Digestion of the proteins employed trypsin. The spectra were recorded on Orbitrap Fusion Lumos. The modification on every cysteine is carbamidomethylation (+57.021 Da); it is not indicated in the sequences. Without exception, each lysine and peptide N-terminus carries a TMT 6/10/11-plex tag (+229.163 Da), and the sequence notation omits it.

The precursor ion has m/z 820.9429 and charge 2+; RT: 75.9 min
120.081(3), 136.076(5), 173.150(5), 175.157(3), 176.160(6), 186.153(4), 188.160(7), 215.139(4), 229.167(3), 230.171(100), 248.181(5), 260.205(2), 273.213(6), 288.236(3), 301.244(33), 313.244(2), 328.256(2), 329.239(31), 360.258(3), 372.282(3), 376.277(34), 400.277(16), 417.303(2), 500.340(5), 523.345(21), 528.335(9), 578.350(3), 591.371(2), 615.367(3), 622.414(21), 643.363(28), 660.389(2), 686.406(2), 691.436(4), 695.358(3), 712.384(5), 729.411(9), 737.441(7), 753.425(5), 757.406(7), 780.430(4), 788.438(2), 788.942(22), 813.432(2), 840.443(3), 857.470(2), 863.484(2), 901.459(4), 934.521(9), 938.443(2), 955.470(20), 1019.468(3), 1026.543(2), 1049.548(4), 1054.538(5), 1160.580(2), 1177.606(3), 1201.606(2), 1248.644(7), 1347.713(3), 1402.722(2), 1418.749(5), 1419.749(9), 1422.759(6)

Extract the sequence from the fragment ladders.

Charge 2+ and m/z 820.9429 put the neutral mass of the precursor at 1639.871 Da.

y series (read from the C-terminus; start 19.018, water plus a proton):
y1 376.277: +357.259 = K(+229.16)
y2 523.345: +147.068 = F
y3 622.414: +99.069 = V
y4 737.441: +115.027 = D
From the last y ion to the intact peptide (MH+): 903.44 = a gap, left open

b ladder as read from the N-terminus, with a proton (1.007) as the base:
b1 329.239: +328.232 = V with the terminal +229.16
b2 400.277: +71.038 = A
b3 528.335: +128.058 = Q
b4 643.363: +115.028 = D
b5 757.406: +114.043 = N
b7 1019.468: +262.062 = a gap that could be D + M(+15.99), or M + M
From the final b ion to the whole peptide (MH+ minus water): 603.40 = a gap, left open

b 757.406 plus y 737.441 differs from the neutral mass plus two protons by 147.04 = M(+15.99)

The peptide assignment is VAQDNM(ox)DVFK, for which the calculated mass is 1639.865 Da.

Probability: 99%
Fragment matches:
120.081 Imm-F
230.171 intact tag
301.244 a1
329.239 b1
372.282 a2
376.277 y1
400.277 b2
500.340 a3
523.345 y2
528.335 b3
615.367 a4
622.414 y3
643.363 b4
729.411 a5
737.441 y4
757.406 b5
788.942 prec-CH4SO 2+
840.443 b6-CH4SO
934.521 y6-CH4SO
955.470 b7-CH4SO
1019.468 b7
1049.548 y7-CH4SO
1054.538 b8-CH4SO
1177.606 y8-CH4SO
1201.606 b9-CH4SO
1248.644 y9-CH4SO